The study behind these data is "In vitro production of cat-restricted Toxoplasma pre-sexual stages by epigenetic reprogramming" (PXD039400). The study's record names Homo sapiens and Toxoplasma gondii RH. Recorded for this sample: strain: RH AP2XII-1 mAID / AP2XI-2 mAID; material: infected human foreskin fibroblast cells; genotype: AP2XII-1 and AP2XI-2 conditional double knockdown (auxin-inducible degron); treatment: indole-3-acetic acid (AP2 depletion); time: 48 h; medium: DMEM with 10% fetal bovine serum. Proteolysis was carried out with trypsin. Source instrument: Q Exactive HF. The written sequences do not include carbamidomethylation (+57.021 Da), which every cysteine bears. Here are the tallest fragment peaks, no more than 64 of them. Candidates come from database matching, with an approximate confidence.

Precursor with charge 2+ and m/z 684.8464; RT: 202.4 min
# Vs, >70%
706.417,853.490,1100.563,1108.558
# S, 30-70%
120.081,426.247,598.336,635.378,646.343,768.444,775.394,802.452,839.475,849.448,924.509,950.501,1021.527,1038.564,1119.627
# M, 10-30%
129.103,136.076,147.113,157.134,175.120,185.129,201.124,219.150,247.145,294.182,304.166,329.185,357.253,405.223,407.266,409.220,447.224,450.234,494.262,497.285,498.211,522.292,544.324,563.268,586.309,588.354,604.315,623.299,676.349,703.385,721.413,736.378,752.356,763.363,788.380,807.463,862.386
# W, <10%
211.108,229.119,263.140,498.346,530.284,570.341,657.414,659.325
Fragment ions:
147.113: y1
294.182: y2
407.266: y3
522.292: y4
635.378: y5
706.417: y6
853.490: y7
1038.564: y9
129.103: y1-H2O
1021.527: y9-NH3
447.224: int(FAID)
120.081: imm F
Peptide: NSENAFAIDLFK
P(correct): 99%
Next best: n/a
Elemental formula: C62H93N15O20 | Calculated monoisotopic mass: 1367.6721 Da | Mass error: +4.5 ppm | Share of listed intensity explained: 24% | From protein: 1-phosphatidylinositol 4-kinase (BN1205_050070, A0A125YNS6) | Protein's organism: Toxoplasma gondii | Residues the ladder does not order: N1-E3, N4-A5